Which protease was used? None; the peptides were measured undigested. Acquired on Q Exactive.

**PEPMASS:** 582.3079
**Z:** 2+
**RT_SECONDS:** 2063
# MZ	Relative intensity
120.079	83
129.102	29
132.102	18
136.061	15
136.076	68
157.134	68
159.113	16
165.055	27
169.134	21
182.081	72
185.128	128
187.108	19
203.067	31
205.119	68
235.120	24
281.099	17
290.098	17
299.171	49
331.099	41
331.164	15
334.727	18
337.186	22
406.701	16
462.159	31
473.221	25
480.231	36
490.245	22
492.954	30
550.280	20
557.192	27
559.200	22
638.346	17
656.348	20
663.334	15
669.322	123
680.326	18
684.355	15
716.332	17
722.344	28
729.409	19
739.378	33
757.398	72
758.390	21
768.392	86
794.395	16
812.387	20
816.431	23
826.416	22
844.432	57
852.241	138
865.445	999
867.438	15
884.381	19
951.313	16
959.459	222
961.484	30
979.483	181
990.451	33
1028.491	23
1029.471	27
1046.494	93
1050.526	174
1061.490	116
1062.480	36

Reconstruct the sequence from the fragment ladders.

In neutral form, the 2+ precursor at m/z 582.3079 has a mass of 1162.601 Da.

y ions read from the C-terminal end; the starting point is water plus a proton (19.018):
y1 182.081: +163.063 = Y
y? 669.322: +487.241 = a gap that this step does not resolve
y? 768.392: +99.070 = V
y? 865.445: +97.053 = P
y? 979.483: +114.038 = N
y? 1050.526: +71.043 = A
From: last y ion; to: whole peptide (MH+); difference: 113.08 = L/I

The b series is read from the N-terminus and starts from a proton (1.007):
b2 185.128: +184.121 = a gap (could be A + L/I, in either order)
b3 299.171: +114.043 = N

Together the steps give LANPV[487.241]Y, with each open stretch written as its mass. L stands for leucine or isoleucine, which have the same mass.

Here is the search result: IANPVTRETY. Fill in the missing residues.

487.241 Da is TRET, whose residues add up to 487.239.
Total: 1162.598 Da calculated, 1162.601 Da from the precursor.

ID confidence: 99%
Peak labels: 136.076: Imm-Y, 157.134: a2, 182.081: y1, 185.128: b2, 299.171: b3, 490.245: y8(2+), 669.322: y5, 768.392: y6, 865.445: y7, 961.484: y8-18, 979.483: y8, 1050.526: y9